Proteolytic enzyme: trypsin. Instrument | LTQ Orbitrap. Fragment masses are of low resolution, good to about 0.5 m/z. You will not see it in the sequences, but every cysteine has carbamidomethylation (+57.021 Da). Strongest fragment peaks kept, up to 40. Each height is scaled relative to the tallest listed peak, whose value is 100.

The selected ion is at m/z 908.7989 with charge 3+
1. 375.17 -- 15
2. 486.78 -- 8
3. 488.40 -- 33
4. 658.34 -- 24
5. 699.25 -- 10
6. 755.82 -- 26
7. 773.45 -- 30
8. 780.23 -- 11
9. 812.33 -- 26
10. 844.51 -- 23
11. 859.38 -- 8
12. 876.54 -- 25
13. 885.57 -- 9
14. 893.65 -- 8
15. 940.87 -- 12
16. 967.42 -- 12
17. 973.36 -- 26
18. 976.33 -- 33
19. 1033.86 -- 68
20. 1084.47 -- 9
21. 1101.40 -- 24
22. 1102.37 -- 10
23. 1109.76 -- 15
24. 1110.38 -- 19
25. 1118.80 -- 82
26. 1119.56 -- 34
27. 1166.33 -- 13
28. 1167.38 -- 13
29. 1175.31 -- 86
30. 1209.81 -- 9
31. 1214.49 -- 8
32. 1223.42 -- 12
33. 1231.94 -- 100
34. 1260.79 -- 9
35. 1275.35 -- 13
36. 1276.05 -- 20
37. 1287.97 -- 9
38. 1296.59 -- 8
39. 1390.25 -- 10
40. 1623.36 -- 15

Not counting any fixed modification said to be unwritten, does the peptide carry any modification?
No, none to report.

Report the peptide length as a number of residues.
24 residues long.

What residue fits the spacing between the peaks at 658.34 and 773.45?
Subtraction gives 115.11, which matches the residue mass of aspartate (D) (115.03).

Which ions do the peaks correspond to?
375.17 y3 | 488.40 y4 | 658.34 y6 | 699.25 b12++ | 755.82 b13++ | 773.45 y7 | 812.33 b14++ | 844.51 y8 | 876.54 b15++ | 940.87 b16++ | 967.42 b17-H2O++ | 973.36 y9 | 976.33 b17++ | 1033.86 b18++ | 1084.47 y10-NH3 | 1101.40 y10 | 1102.37 y10 iso1 | 1110.38 b20-H2O++ or b20-NH3++ | 1118.80 b20++ | 1175.31 b21++ | 1214.49 y11 | 1223.42 b22-H2O++ or b22-NH3++ | 1231.94 b22++ | 1276.05 b23++

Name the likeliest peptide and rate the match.
IENVEGLNHFDEILQEADGIILSR
Assignment confidence: 99%

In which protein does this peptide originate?
Pyruvate kinase 1, cytosolic (Os11g0148500, Q2RAK2), residues 257 to 280 (shared; other genes: 1).

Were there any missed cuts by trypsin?
Zero.

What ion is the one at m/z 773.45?
Ion y7 is the peak at m/z 773.45: the last 7 residues (DGIILSR), charge 1+.